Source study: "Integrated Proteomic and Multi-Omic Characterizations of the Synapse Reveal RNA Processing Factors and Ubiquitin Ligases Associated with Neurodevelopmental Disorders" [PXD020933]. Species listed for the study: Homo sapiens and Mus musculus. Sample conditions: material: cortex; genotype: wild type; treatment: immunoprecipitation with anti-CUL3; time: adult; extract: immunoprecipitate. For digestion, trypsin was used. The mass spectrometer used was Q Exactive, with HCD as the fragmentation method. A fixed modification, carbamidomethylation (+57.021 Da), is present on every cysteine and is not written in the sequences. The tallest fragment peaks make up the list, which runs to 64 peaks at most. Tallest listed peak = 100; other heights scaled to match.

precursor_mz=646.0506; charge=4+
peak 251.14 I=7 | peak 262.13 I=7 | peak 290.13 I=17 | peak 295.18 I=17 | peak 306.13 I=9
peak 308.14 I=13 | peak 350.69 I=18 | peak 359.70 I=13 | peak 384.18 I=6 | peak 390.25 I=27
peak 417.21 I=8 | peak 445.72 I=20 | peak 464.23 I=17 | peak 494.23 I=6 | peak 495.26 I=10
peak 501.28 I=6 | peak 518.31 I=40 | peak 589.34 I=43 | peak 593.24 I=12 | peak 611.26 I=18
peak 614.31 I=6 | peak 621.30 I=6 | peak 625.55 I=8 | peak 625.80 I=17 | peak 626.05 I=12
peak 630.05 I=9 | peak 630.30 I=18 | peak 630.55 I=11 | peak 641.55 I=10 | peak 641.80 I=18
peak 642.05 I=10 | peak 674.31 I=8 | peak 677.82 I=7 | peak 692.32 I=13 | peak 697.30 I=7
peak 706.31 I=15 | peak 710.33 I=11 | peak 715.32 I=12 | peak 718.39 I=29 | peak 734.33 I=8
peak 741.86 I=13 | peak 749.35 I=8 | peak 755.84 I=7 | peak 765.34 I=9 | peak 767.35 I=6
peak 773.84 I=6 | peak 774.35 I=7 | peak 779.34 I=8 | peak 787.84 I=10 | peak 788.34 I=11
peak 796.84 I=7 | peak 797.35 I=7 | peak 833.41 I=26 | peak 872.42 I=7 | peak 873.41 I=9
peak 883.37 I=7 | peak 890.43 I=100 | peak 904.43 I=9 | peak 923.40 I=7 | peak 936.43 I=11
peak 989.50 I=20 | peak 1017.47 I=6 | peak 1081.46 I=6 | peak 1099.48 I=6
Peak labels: 390.25 -> y_3 +SKR; 518.31 -> y_4 +Q; 589.34 -> y_5 +A; 295.18 -> y_5^2; 718.39 -> y_6 +E; 359.70 -> y_6^2; 833.41 -> y_7 +D; 417.21 -> y_7^2; 890.43 -> y_8 +G; 445.72 -> y_8^2; 989.50 -> y_9 +V; 495.26 -> y_9^2; 677.82 -> y_12^2 +DSY; 741.86 -> y_13^2 +K; 936.43 -> y_17^2; 308.14 -> b_2 +(+42.01)-HQ; 464.23 -> b_4 +GV; 611.26 -> b_5 +M(+15.99); 306.13 -> b_5^2; 710.33 -> b_6 +V; 767.35 -> b_7 +G; 384.18 -> b_7^2; 715.32 -> b_13^2; 796.84 -> b_14^2 +Y; 501.28 -> y_4-17; 251.14 -> y_4-17^2; 350.69 -> y_6-18^2; 872.42 -> y_8-18; 873.41 -> y_8-17; 904.43 -> y_17-64^2; 290.13 -> b_2-18; 692.32 -> b_6-18; 749.35 -> b_7-18; 1081.46 -> b_10-18; 706.31 -> b_13-18^2; 787.84 -> b_14-18^2; 788.34 -> b_14-17^2; 923.40 -> b_17-18^2; 630.05 -> precursor-64^4; 641.55 -> precursor-18^4; 641.80 -> precursor-17^4; 494.23 -> internal KDSY; 630.30 -> precursor-64^4 13C; 630.55 -> precursor-64^4 13C2; 642.05 -> precursor-17^4 13C
Likeliest peptide: (+42.01)-HQGVM(+15.99)VGM(+15.99)GQKDSYVGDEAQSKR (prob. 0.99)
PTMs: acetylation on the N-terminus, oxidation on M5 and oxidation on M8
Theoretical neutral mass: 2580.1697 Da
Precursor mass error: +1.4 ppm
Matched intensity: 82%
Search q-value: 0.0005
Precursor neutral mass: 2580.173 Da
Residues whose order the peaks leave open: H1-Q2, G3-V4, M8-Q10, D12-S13, S21-R23